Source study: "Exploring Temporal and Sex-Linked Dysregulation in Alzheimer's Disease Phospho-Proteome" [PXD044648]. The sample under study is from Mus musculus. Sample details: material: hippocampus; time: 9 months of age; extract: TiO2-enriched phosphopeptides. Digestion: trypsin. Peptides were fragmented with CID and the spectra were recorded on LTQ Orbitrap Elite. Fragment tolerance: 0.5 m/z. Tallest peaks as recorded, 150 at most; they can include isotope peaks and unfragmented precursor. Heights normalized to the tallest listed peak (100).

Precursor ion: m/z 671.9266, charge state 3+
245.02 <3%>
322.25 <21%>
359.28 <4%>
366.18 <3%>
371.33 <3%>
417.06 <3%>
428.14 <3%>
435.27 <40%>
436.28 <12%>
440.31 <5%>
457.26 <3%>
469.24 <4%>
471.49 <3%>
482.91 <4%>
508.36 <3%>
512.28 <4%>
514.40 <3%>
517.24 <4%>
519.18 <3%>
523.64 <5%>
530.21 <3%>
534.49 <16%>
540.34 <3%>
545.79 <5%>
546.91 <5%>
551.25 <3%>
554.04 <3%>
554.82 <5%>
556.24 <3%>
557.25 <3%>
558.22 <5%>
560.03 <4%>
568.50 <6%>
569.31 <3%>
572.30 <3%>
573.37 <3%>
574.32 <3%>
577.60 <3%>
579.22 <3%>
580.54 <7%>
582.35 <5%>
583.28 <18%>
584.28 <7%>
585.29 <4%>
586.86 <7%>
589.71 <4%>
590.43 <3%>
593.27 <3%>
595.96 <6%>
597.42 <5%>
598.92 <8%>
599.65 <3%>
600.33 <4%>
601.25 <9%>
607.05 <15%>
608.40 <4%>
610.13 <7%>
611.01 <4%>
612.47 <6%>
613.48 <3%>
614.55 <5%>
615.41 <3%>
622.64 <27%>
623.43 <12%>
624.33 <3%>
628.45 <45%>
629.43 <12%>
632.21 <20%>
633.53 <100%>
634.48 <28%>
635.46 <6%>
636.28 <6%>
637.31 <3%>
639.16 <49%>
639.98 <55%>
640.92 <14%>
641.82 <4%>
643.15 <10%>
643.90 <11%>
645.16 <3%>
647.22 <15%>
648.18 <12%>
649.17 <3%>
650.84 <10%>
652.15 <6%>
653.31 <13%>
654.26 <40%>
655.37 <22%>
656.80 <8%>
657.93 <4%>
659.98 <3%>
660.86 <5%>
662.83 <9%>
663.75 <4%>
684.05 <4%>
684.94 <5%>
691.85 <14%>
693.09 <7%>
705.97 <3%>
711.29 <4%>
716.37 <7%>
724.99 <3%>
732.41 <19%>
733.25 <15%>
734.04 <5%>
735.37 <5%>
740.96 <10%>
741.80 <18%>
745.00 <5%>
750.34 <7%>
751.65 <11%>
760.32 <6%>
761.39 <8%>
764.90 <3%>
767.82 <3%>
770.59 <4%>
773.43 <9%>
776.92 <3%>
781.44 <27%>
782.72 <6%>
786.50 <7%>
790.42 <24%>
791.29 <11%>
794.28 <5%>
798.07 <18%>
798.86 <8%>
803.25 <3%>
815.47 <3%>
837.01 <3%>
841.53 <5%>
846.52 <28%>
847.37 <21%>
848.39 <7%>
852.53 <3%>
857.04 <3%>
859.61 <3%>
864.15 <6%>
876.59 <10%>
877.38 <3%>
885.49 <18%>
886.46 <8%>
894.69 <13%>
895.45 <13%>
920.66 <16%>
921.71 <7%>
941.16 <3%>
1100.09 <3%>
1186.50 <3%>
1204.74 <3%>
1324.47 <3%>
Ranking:
#1 (+42.01)-AMGS(+79.97)GGAGS(+79.97)EQEDTVLFR, 98%
Formula: C76H122N22O36P2S
Error: -0.4 ppm
Bond coverage: 9 of 17
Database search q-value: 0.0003
Neutral mass: 2012.758 Da
Ions assigned:
ion	m/z
y(2)	322.25
y(3)	435.27
y(4)	534.49
y(14)++	773.43
y(16)++	885.49
b(4)	469.24
b(6)	583.28
b(7)	654.26
b(8)	711.29
b(14)++	740.96
b(15)++	790.42
b(17)++	920.66
y(16)-H2O++	876.59
b(7)-H3PO4	556.24
b(14)-H3PO4++	691.85
b(15)-H2O++	781.44
b(16)-H3PO4++	798.07
prec-H3PO4+++	639.16
y(3) isotope	436.28
b(6) isotope	584.28
b(7) isotope	655.37